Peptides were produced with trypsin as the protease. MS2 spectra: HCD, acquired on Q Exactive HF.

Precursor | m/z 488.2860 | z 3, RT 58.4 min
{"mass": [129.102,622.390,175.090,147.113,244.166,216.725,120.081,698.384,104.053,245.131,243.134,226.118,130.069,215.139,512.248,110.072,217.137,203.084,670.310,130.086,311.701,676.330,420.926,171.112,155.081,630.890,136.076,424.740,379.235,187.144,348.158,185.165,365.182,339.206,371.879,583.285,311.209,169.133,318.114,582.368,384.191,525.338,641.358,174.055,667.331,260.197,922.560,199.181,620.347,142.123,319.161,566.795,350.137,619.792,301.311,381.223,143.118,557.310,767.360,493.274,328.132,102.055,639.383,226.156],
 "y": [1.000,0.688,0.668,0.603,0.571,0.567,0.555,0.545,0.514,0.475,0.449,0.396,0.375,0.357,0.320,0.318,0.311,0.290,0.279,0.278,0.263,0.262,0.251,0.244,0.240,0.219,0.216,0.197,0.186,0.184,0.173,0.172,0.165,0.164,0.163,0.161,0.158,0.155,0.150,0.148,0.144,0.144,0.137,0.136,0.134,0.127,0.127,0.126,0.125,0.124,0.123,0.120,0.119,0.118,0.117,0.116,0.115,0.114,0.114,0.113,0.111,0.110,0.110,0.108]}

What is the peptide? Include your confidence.
MAPGALTAKPPLAPK
Chance of being right: 99%

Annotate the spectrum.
{"imm(M)": 104.053, "y1-H2O": 129.102, "y1-NH3": 130.086, "y1": 147.113, "a2": 175.090, "b2": 203.084, "int. APG": 226.118, "y2-H2O": 226.156, "y2": 244.166, "y6 2+": 311.701, "int. PPLA": 379.235, "y13 3+": 420.926, "y5": 525.338, "y12 2+": 582.368, "y6": 622.390, "y13 2+": 630.890, "y9": 922.560}